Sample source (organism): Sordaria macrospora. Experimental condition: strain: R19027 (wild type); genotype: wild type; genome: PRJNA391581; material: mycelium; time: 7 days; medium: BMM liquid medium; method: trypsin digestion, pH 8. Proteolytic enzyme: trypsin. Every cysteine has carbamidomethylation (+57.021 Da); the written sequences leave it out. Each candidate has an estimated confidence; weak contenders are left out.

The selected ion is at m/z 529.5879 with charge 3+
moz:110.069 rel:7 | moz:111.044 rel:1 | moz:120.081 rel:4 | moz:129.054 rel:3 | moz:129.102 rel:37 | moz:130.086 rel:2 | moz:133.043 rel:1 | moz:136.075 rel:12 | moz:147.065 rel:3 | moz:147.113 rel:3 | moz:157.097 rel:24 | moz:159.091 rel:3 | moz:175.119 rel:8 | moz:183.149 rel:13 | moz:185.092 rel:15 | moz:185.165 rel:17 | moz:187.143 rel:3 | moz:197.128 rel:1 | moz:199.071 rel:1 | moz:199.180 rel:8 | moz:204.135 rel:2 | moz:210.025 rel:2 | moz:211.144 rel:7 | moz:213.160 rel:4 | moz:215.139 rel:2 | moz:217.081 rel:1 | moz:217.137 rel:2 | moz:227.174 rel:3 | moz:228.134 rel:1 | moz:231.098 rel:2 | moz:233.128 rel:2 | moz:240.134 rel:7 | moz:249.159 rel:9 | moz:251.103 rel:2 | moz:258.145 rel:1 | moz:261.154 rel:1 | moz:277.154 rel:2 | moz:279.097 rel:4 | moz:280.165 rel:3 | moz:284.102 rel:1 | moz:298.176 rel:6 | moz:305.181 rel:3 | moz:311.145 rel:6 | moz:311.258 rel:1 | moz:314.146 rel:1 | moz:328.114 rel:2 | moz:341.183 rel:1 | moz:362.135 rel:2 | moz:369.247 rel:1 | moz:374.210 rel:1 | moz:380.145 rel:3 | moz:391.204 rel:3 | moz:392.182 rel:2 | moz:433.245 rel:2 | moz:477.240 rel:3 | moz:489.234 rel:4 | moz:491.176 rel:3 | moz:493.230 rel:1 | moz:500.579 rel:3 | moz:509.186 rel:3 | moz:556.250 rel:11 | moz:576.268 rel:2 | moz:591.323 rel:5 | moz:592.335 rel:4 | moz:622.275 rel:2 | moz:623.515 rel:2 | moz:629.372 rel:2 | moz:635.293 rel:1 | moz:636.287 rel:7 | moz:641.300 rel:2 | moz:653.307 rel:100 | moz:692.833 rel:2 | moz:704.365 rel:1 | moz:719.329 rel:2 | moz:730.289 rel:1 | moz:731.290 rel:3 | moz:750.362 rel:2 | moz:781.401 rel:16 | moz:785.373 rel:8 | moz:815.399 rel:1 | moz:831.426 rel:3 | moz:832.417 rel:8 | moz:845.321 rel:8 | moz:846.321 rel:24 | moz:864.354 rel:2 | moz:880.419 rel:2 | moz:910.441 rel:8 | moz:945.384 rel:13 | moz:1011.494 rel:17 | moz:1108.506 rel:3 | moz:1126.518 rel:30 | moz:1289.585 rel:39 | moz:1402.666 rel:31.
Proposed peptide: SPLYDTEKPYSMR, probability 99%
Mods: none
Calculated monoisotopic mass: 1585.7446 Da
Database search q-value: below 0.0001
From protein: GA4 desaturase (SMACR_08858, A0A8S8ZFC6)
Position in protein: 43-55
Order not shown by the fragments: Y10-S11
Annotation: 653.31 y5, 1289.59 y10, 1402.67 y11, 1126.52 y9, 157.10 a2, 1011.49 y8, 781.40 y6, 185.09 b2, 183.15 internal-PL-CO, 136.08 immonium Y, 556.25 y4, 249.16 internal-LY-CO, 175.12 y1, 910.44 y7, 211.14 internal-PL, 240.13 internal-EK-H2O, 298.18 b3, 489.23 internal-PLYD, 279.10 internal-YD, 280.17 b3-H2O, 391.20 y6^2+, 509.19 internal-YDTE, 1108.51 y9-H2O, 500.58 y12^3+, 380.15 internal-YDT, 750.36 y12^2+, 231.10 internal-TE, 392.18 internal-LYD, 362.14 internal-YDT-H2O, 277.15 internal-LY, 641.30 b11^2+, 692.83 y11-H2O^2+, 576.27 b5, 251.10 internal-YS, 199.07 internal-DT-H2O, 635.29 y5-H2O, 217.08 internal-DT, 258.15 internal-EK, 493.23 internal-LYDT